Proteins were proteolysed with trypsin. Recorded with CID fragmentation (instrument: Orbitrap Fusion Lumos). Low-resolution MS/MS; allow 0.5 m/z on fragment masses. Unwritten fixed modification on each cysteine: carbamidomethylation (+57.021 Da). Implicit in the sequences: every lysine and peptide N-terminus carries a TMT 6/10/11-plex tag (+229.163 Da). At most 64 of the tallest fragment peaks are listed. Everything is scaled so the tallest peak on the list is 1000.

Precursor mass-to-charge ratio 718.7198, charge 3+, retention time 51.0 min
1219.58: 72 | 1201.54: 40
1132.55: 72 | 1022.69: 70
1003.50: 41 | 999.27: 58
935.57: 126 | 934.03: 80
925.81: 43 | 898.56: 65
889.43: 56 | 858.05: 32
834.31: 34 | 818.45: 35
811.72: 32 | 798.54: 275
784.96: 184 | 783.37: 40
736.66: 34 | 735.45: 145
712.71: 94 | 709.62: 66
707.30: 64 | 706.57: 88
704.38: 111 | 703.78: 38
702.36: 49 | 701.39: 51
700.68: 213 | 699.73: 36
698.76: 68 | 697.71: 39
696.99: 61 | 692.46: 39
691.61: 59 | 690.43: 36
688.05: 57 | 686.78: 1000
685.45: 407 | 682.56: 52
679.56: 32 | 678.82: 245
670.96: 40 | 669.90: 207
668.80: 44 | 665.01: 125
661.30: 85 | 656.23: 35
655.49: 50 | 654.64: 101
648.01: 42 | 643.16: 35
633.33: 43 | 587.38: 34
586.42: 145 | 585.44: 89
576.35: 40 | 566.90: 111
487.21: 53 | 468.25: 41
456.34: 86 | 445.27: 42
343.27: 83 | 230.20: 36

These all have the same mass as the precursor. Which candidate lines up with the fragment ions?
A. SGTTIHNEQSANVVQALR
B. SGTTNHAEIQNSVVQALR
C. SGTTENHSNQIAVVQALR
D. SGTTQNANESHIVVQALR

(D)

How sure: 99%
Matched peaks:
685.45 → y6
798.54 → y7
678.82 → b11²⁺
669.90 → b11-H2O²⁺
784.96 → b13²⁺
586.42 → y5
735.45 → b12²⁺
935.57 → y8
566.90 → b9²⁺
704.38 → b5
712.71 → parent-H2O³⁺
343.27 → y6²⁺
934.03 → b16²⁺
1219.58 → b10
1132.55 → b9
1022.69 → y9
898.56 → b15²⁺
889.43 → b7
487.21 → y4
668.80 → y12²⁺
633.33 → y11²⁺
1003.50 → b8
468.25 → y8²⁺
1201.54 → b10-H2O
818.45 → b6
587.38 → y5 13C